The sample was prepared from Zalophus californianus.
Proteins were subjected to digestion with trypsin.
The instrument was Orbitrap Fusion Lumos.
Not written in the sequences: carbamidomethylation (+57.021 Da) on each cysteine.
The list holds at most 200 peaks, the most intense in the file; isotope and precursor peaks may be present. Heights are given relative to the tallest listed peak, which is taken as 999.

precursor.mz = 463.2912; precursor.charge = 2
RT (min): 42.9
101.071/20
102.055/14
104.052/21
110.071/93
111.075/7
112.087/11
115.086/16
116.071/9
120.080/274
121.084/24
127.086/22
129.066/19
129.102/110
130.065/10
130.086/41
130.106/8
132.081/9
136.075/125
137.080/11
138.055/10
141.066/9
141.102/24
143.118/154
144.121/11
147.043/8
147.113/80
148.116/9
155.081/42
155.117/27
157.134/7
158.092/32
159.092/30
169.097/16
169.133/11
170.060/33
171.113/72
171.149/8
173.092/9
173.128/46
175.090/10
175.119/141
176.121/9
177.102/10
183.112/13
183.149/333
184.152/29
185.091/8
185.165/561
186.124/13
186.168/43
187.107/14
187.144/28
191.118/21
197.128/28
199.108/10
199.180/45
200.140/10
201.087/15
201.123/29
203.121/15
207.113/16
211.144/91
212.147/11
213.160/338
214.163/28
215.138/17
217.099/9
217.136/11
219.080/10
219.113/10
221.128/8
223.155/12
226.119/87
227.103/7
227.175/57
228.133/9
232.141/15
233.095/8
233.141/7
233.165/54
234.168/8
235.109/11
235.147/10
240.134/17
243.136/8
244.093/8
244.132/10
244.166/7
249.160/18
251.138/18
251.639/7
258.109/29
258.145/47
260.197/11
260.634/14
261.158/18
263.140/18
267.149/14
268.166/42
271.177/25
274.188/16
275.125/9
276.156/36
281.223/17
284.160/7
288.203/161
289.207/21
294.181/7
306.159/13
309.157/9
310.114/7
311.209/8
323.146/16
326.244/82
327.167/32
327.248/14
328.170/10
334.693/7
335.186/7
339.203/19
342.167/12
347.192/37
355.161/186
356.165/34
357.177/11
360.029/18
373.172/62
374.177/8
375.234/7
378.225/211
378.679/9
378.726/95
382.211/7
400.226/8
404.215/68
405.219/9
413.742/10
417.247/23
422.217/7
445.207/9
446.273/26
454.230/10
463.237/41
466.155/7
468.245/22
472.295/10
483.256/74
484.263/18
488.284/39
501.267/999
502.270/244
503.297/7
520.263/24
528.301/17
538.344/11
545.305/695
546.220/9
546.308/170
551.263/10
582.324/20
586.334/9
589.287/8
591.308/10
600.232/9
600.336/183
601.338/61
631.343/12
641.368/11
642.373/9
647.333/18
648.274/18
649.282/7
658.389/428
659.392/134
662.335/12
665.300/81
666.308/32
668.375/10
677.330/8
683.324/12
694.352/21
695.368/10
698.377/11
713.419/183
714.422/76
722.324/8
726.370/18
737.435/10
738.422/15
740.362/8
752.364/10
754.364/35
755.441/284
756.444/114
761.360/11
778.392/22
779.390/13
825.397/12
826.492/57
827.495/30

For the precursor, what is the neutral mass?
Multiplying (m/z − 1.00728) by 2 gives a neutral mass of 924.568 Da.

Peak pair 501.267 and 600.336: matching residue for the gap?
Peak-to-peak difference 99.069; matches valine (V), residue mass 99.068.

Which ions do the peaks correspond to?
102.06,Imm-E
129.10,y1-H2O
130.09,y1-NH3
130.11,y1-H2O isotope
147.11,y1
148.12,y1 isotope
185.17,a2
186.17,a2 isotope
213.16,b2
214.16,b2 isotope
226.12,internal-PGA
251.14,y5++
251.64,y5++ isotope
258.11,internal-GAE
258.15,y2-H2O
276.16,y2
326.24,b3
327.25,b3 isotope
347.19,y3
355.16,internal-PGAE
356.17,internal-PGAE isotope
404.22,y4
405.22,y4 isotope
483.26,y5-H2O
484.26,y5-H2O isotope
501.27,y5
502.27,y5 isotope
582.32,y6-H2O
600.34,y6
601.34,y6 isotope
713.42,y7
714.42,y7 isotope

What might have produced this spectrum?
VLLVPGAEK
Assignment confidence: 99%
Likely also present: VAPLGAELR, 2+, precursor 463.28. Ions: b2 171.11, y1 175.12, b3 268.17, y2 288.20, y3 417.25, y4 488.28, y5 545.31, y6 658.39, y7 755.44